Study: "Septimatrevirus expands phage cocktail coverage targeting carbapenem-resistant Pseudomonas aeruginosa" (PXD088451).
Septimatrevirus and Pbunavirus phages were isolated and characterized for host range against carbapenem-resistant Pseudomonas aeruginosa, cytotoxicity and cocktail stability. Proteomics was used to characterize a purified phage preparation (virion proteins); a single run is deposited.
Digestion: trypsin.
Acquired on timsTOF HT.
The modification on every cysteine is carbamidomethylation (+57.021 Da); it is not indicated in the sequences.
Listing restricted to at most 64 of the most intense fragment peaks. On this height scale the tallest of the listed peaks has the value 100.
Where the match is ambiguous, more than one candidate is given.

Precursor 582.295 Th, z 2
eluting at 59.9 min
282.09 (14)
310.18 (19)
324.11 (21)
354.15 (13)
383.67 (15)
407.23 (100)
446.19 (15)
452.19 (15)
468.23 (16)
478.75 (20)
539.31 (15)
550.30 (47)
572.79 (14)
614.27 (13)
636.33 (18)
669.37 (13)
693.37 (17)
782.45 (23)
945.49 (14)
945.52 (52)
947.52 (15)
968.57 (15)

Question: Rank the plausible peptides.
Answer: AM(ox)YLYVPYK [0.99]

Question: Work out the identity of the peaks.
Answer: 310.18 is y2, 354.15 is a3, 407.23 is y3, 550.30 is precursor-64^2, 669.37 is y5, 693.37 is b6-64, 782.45 is y6, 945.52 is y7

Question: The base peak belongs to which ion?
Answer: The ion at m/z 407.23 is y3, corresponding to the last 3 residues (PYK), charge 1+.